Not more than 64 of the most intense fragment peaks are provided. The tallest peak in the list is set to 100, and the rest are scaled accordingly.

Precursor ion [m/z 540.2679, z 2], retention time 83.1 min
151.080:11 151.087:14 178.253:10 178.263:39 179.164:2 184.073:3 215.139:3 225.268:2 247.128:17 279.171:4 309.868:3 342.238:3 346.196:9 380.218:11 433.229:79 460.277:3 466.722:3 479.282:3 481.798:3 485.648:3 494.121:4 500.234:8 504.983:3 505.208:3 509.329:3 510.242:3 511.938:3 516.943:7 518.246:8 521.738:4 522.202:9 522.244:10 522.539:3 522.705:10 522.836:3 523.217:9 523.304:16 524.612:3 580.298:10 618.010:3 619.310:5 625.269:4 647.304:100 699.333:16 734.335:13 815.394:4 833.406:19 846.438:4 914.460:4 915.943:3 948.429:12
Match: EEQLFSVDL (almost certain)
Modified residues: none | Elemental formula: C48H74N10O18 | Monoisotopic mass: 1078.5183 Da | Intensity explained: 52% | Bonds covered: 5 of 8 | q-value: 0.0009 | Protein's organism: Homo sapiens | Neutral mass: 1078.521 Da
Ion assignments: y2 at 247.13; y3 at 346.20; y4 at 433.23; y5 at 580.30; b4 at 500.23; b5 at 647.30; b6 at 734.34; b7 at 833.41; b8 at 948.43; b7-H2O at 815.39; a5 at 619.31

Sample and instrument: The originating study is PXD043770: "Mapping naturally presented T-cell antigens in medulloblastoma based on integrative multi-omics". Taxonomy: Homo sapiens. Immunopeptidomics atlas of medulloblastoma: HLA class I and class II peptides were immunoprecipitated from tumors of patients and sequenced by LC-MS/MS to find tumor-associated antigens, compared against a benign immunopeptidome database and integrated with transcriptomic and epigenetic data. Each tumor gives HLA class I and, for some, class II eluates, often with repeated injections. The sample: material: brain tumor tissue; clinical group: medulloblastoma; extract: HLA class I immunoprecipitation (W6/32). No digest: the peptides were measured without adding a protease. Spectra were acquired by CID fragmentation; the instrument was Orbitrap Fusion Lumos.